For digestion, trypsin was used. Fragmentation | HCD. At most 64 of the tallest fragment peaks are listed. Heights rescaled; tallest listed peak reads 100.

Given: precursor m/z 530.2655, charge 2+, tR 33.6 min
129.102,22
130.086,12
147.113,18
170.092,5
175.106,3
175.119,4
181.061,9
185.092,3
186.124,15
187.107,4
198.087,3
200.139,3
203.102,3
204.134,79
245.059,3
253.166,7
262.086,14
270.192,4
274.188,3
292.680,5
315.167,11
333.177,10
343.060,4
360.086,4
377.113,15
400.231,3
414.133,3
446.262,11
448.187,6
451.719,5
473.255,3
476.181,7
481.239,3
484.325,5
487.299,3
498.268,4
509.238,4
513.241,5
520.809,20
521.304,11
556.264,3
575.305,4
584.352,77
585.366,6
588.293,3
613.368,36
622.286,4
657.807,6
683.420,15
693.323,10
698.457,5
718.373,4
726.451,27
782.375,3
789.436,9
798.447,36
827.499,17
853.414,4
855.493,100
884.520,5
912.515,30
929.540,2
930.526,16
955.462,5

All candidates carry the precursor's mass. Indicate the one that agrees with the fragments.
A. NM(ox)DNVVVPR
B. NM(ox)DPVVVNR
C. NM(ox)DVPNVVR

It's C: NM(ox)DVPNVVR. How many b and y ions match? 5 for A, 6 for B and 10 for C.

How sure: 0.99
Fragment assignments: {"y1": 175.119, "y2": 274.188, "y4": 487.299, "y5": 584.352, "y5^2": 292.680, "y6": 683.420, "y7": 798.447, "b2": 262.086, "b3": 377.113, "b4": 476.181, "b2-CH4SO": 198.087, "b2-NH3": 245.059, "b3-NH3": 360.086, "b5-CH4SO": 509.238, "a4": 448.187, "parent-CH4SO^2": 498.268}